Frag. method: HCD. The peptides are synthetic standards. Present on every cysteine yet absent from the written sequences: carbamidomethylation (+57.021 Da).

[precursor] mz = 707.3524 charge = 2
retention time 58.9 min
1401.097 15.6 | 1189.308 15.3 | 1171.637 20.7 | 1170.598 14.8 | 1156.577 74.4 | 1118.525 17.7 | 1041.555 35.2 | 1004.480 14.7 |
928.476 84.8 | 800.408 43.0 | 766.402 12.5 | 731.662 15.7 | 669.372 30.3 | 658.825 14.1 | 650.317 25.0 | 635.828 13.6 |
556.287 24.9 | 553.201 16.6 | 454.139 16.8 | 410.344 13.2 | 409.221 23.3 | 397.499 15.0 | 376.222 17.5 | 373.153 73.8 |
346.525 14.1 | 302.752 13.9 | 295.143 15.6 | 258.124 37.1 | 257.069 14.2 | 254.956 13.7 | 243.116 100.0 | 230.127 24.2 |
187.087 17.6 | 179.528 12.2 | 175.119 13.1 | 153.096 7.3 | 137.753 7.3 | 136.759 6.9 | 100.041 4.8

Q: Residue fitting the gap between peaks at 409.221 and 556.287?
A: Peak-to-peak difference 147.066; matches phenylalanine (F), residue mass 147.068.

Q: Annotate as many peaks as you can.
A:
175.119,y1+ +R
409.221,y3+ +FS
556.287,y4+ +F
669.372,y5+ +L
800.408,y6+ +M
928.476,y7+ +Q
1041.555,y8+ +I
1156.577,y9+ +D
258.124,b2+ +AW
373.153,b3+ +D
230.127,a2+
295.143,int. FF

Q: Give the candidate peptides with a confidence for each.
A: AWDIQMLFFSR
Conf.: secure

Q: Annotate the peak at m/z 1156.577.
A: Identity of m/z 1156.577: y9+ - the last 9 residues (DIQMLFFSR), charge 1+.

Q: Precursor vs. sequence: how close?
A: The expected m/z is 707.3528, making the error -0.6 ppm.

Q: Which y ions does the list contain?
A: y1, y3, y4, y5, y6, y7, y8 and y9.